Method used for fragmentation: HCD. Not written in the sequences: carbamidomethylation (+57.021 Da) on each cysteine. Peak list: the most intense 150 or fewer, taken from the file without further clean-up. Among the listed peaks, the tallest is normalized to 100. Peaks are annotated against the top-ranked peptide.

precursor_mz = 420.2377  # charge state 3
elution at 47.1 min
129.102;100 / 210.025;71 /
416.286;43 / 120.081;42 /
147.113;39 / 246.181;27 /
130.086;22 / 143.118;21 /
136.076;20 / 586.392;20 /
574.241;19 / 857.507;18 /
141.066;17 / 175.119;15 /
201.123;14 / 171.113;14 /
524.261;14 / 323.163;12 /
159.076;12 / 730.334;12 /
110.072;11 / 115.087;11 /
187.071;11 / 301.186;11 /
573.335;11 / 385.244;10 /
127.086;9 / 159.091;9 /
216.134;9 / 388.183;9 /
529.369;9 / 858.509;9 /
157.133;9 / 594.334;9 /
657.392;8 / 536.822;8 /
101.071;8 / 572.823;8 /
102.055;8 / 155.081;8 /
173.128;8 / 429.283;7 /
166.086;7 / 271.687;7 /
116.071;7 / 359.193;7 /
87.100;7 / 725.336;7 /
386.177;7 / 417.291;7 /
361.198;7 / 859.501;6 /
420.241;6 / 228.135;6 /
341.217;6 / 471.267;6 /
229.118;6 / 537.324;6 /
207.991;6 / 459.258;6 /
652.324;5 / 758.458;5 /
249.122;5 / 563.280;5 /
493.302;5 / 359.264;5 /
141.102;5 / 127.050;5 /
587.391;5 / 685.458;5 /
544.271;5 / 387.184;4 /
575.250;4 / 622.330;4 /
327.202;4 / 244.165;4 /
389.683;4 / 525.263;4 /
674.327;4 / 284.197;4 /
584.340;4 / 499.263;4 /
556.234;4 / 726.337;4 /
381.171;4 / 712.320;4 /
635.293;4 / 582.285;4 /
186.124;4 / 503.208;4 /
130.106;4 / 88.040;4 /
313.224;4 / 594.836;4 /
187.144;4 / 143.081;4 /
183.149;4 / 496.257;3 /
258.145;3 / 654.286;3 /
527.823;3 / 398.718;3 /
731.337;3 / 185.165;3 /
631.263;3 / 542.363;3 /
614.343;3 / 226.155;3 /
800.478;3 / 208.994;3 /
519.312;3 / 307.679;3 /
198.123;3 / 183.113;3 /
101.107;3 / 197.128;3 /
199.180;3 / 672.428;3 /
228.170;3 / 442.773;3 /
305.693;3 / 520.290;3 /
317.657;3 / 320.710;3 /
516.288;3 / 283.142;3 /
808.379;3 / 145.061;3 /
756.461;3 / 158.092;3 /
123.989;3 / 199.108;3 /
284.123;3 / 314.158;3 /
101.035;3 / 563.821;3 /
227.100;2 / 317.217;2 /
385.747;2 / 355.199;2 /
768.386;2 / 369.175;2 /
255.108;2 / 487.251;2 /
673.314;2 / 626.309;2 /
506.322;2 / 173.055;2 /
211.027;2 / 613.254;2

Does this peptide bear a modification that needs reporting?
No modification to report.

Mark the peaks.
147.113 y1; 246.181 y2; 359.264 y3; 416.286 y4; 529.369 y5; 586.392 y6; 685.458 y7; 800.478 y8; 857.507 y9; 493.302 y10^2; 536.822 y11^2; 594.334 y12^2; 187.071 b2; 574.241 b6; 673.314 b7; 730.334 b8; 129.102 y1-18; 130.086 y1-17; 228.170 y2-18; 556.234 b6-18; 712.320 b8-18; 159.076 a2; 228.135 internal GLG; 284.197 internal LGL; 327.202 internal VGLG; 341.217 internal GLGL; 388.183 internal DSKG; 88.040 imm(D); 101.107 imm(K); 130.106 y1-18 isotope; 417.291 y4 isotope; 537.324 y11^2 isotope; 587.391 y6 isotope; 594.836 y12^2 isotope; 731.337 b8 isotope; 858.509 y9 isotope

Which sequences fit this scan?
{"ADSKGDVGLGLVK": "very high"}
Apparently also in the isolation window: VEGDLKGPEVDLKGPK [z=4] - 229.118 b2; 244.165 y2; 301.186 y3; 429.283 y4; 542.363 y5; 657.392 y6; 756.461 y7